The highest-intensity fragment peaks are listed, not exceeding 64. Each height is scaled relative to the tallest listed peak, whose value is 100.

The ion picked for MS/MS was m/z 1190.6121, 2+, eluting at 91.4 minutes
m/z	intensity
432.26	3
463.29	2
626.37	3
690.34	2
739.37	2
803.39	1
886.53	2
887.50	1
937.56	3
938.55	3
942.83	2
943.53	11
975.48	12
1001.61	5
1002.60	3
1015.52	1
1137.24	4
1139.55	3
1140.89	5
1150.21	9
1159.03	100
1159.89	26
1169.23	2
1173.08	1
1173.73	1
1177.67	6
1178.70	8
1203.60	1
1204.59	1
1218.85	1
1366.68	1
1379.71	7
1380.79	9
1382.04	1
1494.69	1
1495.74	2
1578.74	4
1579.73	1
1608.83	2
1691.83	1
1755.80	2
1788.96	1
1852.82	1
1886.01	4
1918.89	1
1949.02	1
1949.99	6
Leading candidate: (tmt)-TTPPM(ox)LDSDGSFFLYSK(tmt)
Confidence in the match: 0.99
Mods: a TMT 6/10/11-plex tag on the N-terminus, oxidation on M5 and a TMT 6/10/11-plex tag on K17
Calculated monoisotopic mass: 2379.2074 Da
Error: +0.9 ppm
Bond coverage: 5 of 16
Peak identities: b2 (432.26) | y2 (463.29) | y10++ (690.34) | y4 (739.37) | b7 (1001.61) | b7 iso1 (1002.60) | y8 (1177.67) | b9 (1203.60) | y10 (1379.71)

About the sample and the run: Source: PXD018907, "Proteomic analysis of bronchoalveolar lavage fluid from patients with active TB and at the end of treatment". Source species: Homo sapiens. Exploratory study of the host proteome in bronchoalveolar lavage fluid supernatant from tuberculosis patients, comparing active pretreatment TB cases with clinically cured patients at the end of standard 6-month therapy (one of whom later relapsed). All ten patient samples were multiplexed in a single TMT 10-plex set and fractionated into 10 fractions before LC-MS. Peptides were produced with trypsin as the protease. The spectra come from Orbitrap Fusion Lumos, and fragmentation was by CID. Fragments were measured at unit resolution, so match them within 0.5 m/z.